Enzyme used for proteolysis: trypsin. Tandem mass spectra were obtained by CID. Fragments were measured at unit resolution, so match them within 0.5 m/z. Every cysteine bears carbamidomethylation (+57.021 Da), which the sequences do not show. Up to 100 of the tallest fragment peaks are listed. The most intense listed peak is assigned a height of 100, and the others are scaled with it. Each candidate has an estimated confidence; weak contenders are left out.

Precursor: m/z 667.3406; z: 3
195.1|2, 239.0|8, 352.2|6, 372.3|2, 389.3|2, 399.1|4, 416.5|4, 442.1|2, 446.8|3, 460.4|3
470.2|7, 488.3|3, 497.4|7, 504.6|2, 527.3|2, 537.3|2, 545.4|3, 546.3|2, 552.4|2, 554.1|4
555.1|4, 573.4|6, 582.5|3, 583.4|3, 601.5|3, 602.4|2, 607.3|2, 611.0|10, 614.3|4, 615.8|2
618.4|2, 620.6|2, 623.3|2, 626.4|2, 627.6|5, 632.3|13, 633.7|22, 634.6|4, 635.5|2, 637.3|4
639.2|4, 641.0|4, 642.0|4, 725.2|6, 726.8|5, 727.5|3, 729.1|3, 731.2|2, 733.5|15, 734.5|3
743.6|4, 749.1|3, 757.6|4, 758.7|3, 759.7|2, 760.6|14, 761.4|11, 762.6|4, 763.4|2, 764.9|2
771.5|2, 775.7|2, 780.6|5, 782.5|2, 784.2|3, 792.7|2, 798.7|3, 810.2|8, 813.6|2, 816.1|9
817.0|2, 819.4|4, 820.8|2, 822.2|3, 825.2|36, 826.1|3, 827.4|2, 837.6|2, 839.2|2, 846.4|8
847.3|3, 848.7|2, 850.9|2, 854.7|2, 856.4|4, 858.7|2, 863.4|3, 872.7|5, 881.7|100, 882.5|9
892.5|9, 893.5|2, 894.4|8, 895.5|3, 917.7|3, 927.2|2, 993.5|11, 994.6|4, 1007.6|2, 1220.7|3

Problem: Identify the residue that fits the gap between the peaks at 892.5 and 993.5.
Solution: A residue mass of 101.0, that of threonine (T), matches the observed gap of 101.0.

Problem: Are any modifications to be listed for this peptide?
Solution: No, there is none to report.

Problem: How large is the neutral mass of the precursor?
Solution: Multiplying (m/z − 1.00728) by 3 gives a neutral mass of 1999.000 Da.

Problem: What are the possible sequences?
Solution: THLEADIGGLTMESELKR (confidence 99%)

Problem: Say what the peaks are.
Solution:
mz,ion
632.3,y5
761.4,y6
892.5,y7
993.5,y8
1220.7,y11
611.0,y11^2
760.6,y14^2
825.2,y15^2
881.7,y16^2
633.7,y17^3
239.0,b2
352.2,b3
552.4,b5
894.4,b9
1007.6,b10
614.3,y5-H2O
816.1,y15-H2O^2
819.4,b8-H2O
762.6,y6 iso1
893.5,y7 iso1
895.5,b9 iso1
994.6,y8 iso1

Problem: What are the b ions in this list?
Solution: b2, b3, b5, b9 and b10.

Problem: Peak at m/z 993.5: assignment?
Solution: m/z 993.5 represents y8, namely the last 8 residues (TMESELKR), charge 1+.